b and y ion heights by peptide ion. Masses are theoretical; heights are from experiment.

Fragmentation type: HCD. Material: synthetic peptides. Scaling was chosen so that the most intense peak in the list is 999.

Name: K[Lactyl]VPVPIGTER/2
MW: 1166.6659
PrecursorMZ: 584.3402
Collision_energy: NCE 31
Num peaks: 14
175.119 86 y1
300.192 187 b2
304.162 6 y2
336.687 200 y6^2
397.245 32 b3
405.209 1 y3
434.748 17 y8^2
462.231 54 y4
484.282 7 y9^2
496.313 16 b4
672.367 345 y6
771.436 12 y7
868.489 999 y8
967.557 13 y9

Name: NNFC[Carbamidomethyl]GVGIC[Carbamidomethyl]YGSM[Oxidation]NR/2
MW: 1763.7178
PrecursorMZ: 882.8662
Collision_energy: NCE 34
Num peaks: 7
175.119 999 y1
229.093 600 b2
289.162 120 y2
376.162 396 b3
580.251 292 y5
743.314 146 y6
1073.450 151 y9

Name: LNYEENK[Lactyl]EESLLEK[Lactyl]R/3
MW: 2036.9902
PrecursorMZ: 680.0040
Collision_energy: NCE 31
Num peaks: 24
175.119 321 y1
228.134 401 b2
309.184 63 y4^2
375.235 431 y2
391.198 127 b3
409.243 7 y6^2
482.225 104 b7^2
504.278 799 y3
520.240 79 b4
617.362 999 y4
649.283 144 b5
654.783 26 b10^2
730.446 284 y5
763.326 158 b6
767.867 63 b12^2
817.478 463 y6
824.407 13 y12^2
946.520 265 y7
963.442 78 b7
1075.563 95 y8
1092.484 27 b8
1275.679 6 y9
1389.722 10 y10
1421.643 9 b11

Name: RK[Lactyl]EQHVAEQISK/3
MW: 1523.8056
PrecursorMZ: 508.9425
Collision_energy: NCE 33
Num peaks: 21
147.113 283 y1
234.145 376 y2
243.637 29 b3^2
347.229 77 y3
376.196 999 b5^2
425.730 318 b6^2
456.251 92 y8^2
461.249 310 b7^2
475.287 97 y4
486.267 255 b3
525.770 619 b8^2
589.799 690 b9^2
604.330 109 y5
614.326 720 b4
646.341 82 b10^2
675.367 591 y6
751.385 369 b5
774.436 293 y7
850.453 119 b6
921.490 37 b7
1050.533 62 b8

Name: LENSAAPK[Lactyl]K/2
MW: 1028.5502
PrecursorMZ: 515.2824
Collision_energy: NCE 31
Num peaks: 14
147.113 104 y1
243.134 530 b2
337.198 12 y6^2
347.229 64 y2
357.177 92 b3
394.219 7 y7^2
444.209 23 b4
444.282 999 y3
458.740 10 y8^2
586.356 253 y5
673.388 224 y6
787.431 546 y7
883.452 2 b8
916.473 120 y8

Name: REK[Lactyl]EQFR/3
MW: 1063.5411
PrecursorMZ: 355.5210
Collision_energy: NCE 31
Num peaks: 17
161.597 16 y2^2
175.119 501 y1
225.627 33 y3^2
243.637 223 b3^2
286.151 404 b2
290.148 25 y4^2
308.158 110 b4^2
322.187 999 y2
372.188 52 b5^2
390.206 12 y5^2
445.722 11 b6^2
450.246 638 y3
486.267 753 b3
579.289 241 y4
615.310 239 b4
743.368 25 b5
779.405 1 y5

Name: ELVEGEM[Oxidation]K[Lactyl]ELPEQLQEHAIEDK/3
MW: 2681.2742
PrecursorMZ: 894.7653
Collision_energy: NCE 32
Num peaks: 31
147.113 770 y1
243.134 999 b2
262.140 806 y2
288.155 716 y5^2
342.202 314 b3
391.182 281 y3
421.206 111 y7^2
485.235 20 y8^2
504.266 248 y4
528.266 239 b5
541.777 96 y9^2
575.304 214 y5
605.807 64 y10^2
657.309 69 b6
712.362 147 y6
718.854 721 y12^2
775.396 109 y13^2
804.344 101 b7
839.918 50 y14^2
841.405 265 y7
939.976 29 y15^2
969.464 121 y8
1013.494 138 y16^2
1078.015 108 y17^2
1082.548 23 y9
1106.526 238 y18^2
1146.557 110 b19^2
1246.587 18 b10
1339.649 53 y11
1436.702 740 y12
1549.786 210 y13

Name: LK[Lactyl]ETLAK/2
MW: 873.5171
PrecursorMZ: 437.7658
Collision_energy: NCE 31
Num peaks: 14
147.113 510 y1
218.150 358 y2
281.166 3 y5^2
314.207 403 b2
331.234 138 y3
364.713 7 b6^2
381.224 202 y6^2
432.282 233 y4
443.250 95 b3
544.298 211 b4
561.324 999 y5
657.382 39 b5
728.419 31 b6
761.440 973 y6

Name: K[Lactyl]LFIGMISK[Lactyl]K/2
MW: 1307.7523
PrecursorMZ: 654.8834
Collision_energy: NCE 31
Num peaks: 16
147.113 421 y1
314.207 830 b2
347.229 309 y2
434.261 484 y3
461.276 952 b3
547.345 232 y4
574.360 30 b4
581.831 2 b9^2
631.381 3 b5
678.385 143 y5
735.407 982 y6
762.422 37 b6
848.491 574 y7
962.538 15 b8
995.559 999 y8
1108.643 140 y9

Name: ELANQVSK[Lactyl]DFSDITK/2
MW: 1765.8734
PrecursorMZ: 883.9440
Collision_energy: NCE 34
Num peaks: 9
147.113 839 y1
243.134 464 b2
248.160 236 y2
563.304 153 y5
710.372 268 y6
825.399 215 y7
1112.547 999 y9
1211.615 337 y10
1291.616 195 b11

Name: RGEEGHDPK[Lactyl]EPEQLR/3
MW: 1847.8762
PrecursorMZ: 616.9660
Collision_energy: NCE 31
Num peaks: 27
175.119 420 y1
288.203 196 y2
321.682 99 y5^2
333.651 112 b6^2
343.172 119 b3
386.203 8 y6^2
391.165 565 b7^2
416.262 129 y3
439.691 88 b8^2
486.261 101 y7^2
529.237 111 b5
534.788 637 y8^2
539.749 140 b9^2
545.304 34 y4
592.301 78 y9^2
604.271 95 b10^2
642.357 999 y5
666.295 274 b6
689.341 7 y11^2
717.318 33 b12^2
771.400 386 y6
781.322 553 b7
878.375 20 b8
971.516 147 y7
1068.568 265 y8
1078.491 39 b9
1183.595 34 y9

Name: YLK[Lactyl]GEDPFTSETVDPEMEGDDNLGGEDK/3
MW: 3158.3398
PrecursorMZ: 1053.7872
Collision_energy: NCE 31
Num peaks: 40
147.113 611 y1
262.140 615 y2
277.155 130 b2
424.193 23 y8^2
438.211 172 b7^2
448.204 217 y4
477.271 754 b3
505.225 808 y5
510.217 110 y10^2
511.745 35 b8^2
534.292 52 b4
562.269 514 b9^2
605.785 160 b10^2
618.309 330 y6
640.259 203 y12^2
720.830 119 b12^2
732.352 209 y7
753.307 824 y14^2
778.362 999 b6
810.820 140 y15^2
847.379 16 y8
875.415 87 b7
962.406 297 y9
975.399 21 y18^2
1006.446 36 b17^2
1019.428 745 y10
1022.483 652 b8
1123.531 162 b9
1148.470 582 y11
1210.563 243 b10
1279.511 371 y12
1313.535 29 y24^2
1339.605 45 b11
1408.553 387 y13
1449.611 149 b26^2
1498.646 20 y27^2
1505.606 458 y14
1620.633 251 y15
1654.748 118 b14
1880.844 27 b16

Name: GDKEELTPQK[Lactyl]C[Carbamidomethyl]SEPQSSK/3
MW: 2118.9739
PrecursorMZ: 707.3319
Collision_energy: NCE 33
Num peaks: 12
147.113 337 y1
234.145 108 y2
301.151 66 b3
321.177 250 y3
430.193 134 b4
546.288 999 y5
559.236 83 b5
599.801 71 b10^2
672.320 239 b6
762.363 428 y7
773.368 454 b7
998.479 72 b9